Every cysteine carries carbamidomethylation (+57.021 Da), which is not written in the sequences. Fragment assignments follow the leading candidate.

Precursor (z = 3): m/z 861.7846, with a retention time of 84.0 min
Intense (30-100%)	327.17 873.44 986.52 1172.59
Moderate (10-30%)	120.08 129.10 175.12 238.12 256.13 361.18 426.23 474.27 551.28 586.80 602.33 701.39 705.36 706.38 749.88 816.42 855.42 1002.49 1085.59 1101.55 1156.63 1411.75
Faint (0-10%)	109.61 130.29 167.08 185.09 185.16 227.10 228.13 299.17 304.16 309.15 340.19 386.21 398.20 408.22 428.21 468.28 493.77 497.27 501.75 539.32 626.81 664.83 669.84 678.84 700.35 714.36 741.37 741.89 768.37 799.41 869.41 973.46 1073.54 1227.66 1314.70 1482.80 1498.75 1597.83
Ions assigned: y8 at 873.44, y9 at 986.52, b11 at 1172.59, int. APSA at 327.17, b10 at 1101.55, y10 at 1085.59, y6 at 701.39, y7 at 816.42, int. APS-18 at 238.12, imm. F at 120.08, y14 at 1411.75, b9 at 1002.49, b8 at 855.42, int. APS at 256.13, int. PSAAV at 426.23, y11 at 1156.63, y3 at 361.18, b15^2 at 749.88, y5 at 602.33, b14-18^2 at 705.36, y4 at 474.27, y14^2 at 706.38, b10^2 at 551.28, y1 at 175.12, b11^2 at 586.80, b14^2 at 714.36, int. PS-18 at 167.08, int. QIG at 299.17, int. PS at 185.09, int. PSAAVI at 539.32, b9^2 at 501.75, b13-18^2 at 669.84, b15 at 1498.75, b15-17^2 at 741.37, y13 at 1314.70, y12 at 1227.66, b8^2 at 428.21, int. PE at 227.10, y9^2 at 493.77, y2 at 304.16, y15 at 1482.80, b16^2 at 799.41, b13^2 at 678.84, b16 at 1597.83, int. VQ at 228.13, int. PEI at 340.19, b4 at 468.28, b12-17^2 at 626.81
First choice: KPEISDNAFVAPSAAVIGDVQIGER
Match probability: 0.99
Modifications: none
Formula: C113H183N31O38
Calculated mass: 2582.3340 Da
Cleavages seen: 18 of 24
Protein match: Uncharacterized protein (AXG93_1052s1320, A0A176VU33)
Residues: 52-76
Observed mass: 2582.332 Da

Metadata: The sample analysed here came from Marchantia polymorpha. Recorded for this sample: run type: fraction series; material: thallus with rhizoids; pooled conditions: Tak-1, Tak-2, Mpfer-1, Mpmri-1; extract: strong cation exchange fractionation; fraction: SCX fraction 8. Protease used: trypsin. Peptides were fragmented with HCD and the spectra were recorded on Q Exactive Plus.